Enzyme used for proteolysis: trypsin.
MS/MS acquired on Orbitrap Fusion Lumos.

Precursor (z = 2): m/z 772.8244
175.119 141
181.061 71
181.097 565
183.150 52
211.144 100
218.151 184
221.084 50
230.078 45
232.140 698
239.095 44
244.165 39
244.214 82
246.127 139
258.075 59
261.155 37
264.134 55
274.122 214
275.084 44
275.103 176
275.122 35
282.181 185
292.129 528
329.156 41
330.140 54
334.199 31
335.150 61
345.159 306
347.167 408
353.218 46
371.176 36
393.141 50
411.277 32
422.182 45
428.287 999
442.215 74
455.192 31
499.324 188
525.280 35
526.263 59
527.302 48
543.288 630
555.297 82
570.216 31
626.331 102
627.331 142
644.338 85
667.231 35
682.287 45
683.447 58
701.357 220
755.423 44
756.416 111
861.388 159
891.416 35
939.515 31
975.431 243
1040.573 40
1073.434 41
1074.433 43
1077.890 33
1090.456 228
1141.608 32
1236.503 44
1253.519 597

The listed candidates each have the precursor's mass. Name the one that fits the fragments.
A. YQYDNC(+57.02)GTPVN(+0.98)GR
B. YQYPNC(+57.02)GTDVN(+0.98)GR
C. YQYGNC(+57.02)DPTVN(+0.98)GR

YQYDNC(+57.02)GTPVN(+0.98)GR, listed as A. Looking at matched b and y ions, we get 13 for A, 7 for B and 8 for C.

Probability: 0.99
Matched peaks: 175.119 = y1, 230.078 = internal-DN, 232.140 = y2, 264.134 = a2, 275.103 = b2-NH3, 292.129 = b2, 329.156 = y3-H2O, 330.140 = y3-NH3, 347.167 = y3, 393.141 = internal-YDN, 455.192 = b3, 526.263 = y5-NH3, 543.288 = y5, 570.216 = b4, 626.331 = y6-H2O, 644.338 = y6, 667.231 = b5-NH3, 682.287 = y12-H2O++, 701.357 = y7, 861.388 = y8, 975.431 = y9, 1073.434 = y10-NH3, 1074.433 = y10-NH3 isotope, 1090.456 = y10, 1236.503 = y11-NH3, 1253.519 = y11